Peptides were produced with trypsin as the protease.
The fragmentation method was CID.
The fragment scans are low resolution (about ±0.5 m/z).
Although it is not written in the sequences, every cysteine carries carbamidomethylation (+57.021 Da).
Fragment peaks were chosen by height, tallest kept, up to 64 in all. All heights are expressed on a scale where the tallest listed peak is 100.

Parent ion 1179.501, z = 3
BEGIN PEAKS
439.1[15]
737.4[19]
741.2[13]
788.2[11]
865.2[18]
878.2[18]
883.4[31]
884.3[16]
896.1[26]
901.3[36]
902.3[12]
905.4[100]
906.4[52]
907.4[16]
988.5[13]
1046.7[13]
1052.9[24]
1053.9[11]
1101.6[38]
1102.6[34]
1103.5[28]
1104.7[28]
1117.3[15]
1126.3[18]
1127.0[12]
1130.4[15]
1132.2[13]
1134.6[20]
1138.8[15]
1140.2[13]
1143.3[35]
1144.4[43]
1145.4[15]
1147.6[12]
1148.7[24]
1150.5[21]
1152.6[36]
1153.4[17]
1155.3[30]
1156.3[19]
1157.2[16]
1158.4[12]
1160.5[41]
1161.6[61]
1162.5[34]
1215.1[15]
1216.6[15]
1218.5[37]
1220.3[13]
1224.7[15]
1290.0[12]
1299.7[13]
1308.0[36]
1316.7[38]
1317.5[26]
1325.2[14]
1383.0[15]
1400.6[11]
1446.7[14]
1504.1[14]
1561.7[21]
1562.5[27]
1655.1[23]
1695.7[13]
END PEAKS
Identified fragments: 737.4 = y7, 905.4 = y9 +PA, 1101.6 = y11 +PV, 1216.6 = y12 +D, 1052.9 = y19++, 1160.5 = y21++ +DV, 1224.7 = y22++ +E, 883.4 = y24+++ +AE, 1504.1 = y27++ +DED, 1655.1 = y29++ +WD, 988.5 = b16++, 1316.7 = b22++, 1400.6 = b24++ +PA, 1562.5 = b27++ +PEP, 1695.7 = b30++ +APV, 1218.5 = b10 or b20++, 1446.7 = y14 or y26++, 1561.7 = y15 or y28++, 906.4 = y9 isotope
Possible sequences:
1) NNWDDEDAEEDVKDNWDDDDPVPAPEPAPVK: 99%
Mods: none; Monoisotopic mass: 3535.4812 Da; Intensity explained: 37%; Cleavages seen: 13 of 30; Measured neutral mass: 3535.481 Da